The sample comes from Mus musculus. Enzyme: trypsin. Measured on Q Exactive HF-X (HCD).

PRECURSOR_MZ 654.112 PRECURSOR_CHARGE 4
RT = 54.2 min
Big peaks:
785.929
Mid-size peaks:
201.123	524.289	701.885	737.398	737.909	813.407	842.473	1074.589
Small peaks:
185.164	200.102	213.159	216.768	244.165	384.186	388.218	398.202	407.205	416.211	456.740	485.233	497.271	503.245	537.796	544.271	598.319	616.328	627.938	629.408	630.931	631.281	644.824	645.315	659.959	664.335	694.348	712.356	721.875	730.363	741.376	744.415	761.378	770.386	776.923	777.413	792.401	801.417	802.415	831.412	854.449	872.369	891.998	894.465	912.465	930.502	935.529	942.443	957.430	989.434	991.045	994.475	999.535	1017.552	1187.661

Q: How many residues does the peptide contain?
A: Length: 26 residues.

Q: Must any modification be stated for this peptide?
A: No modification to report.

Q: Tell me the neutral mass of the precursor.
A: 2612.419 Da, obtained as 4 × (m/z − 1.00728).

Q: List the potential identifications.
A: TVTSGGIQSVLPASQLGSSVDTKRPK
Confidence: almost certain

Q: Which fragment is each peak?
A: 185.164 is internal VL-CO | 201.123 is b2 | 213.159 is internal VL | 244.165 is y2 | 384.186 is internal PASQ | 485.233 is b6-H2O | 497.271 is internal PASQL | 503.245 is b6 | 524.289 is y15+++ | 537.796 is y10++ | 598.319 is b7-H2O | 616.328 is b7 | 629.408 is y5 | 701.885 is y13++ | 737.398 is y14++ | 776.923 is y15-H2O++ | 777.413 is y15-NH3++ | 785.929 is y15++ | 813.407 is b9-H2O | 831.412 is b9 | 842.473 is y16++ | 891.998 is y17++ | 912.465 is b10-H2O | 930.502 is b10 | 935.529 is y18++ | 991.045 is y19-NH3++ | 999.535 is y19++ | 1017.552 is y9 | 1074.589 is y10 | 1187.661 is y11

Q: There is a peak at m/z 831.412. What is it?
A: The ion at m/z 831.412 is b9, corresponding to the first 9 residues (TVTSGGIQS), charge 1+.

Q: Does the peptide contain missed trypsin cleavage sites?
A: Yes: after K23 (1 in all).

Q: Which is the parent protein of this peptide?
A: Rab11 family-interacting protein 5 (Rab11fip5, Q8R361), residues 553 to 578.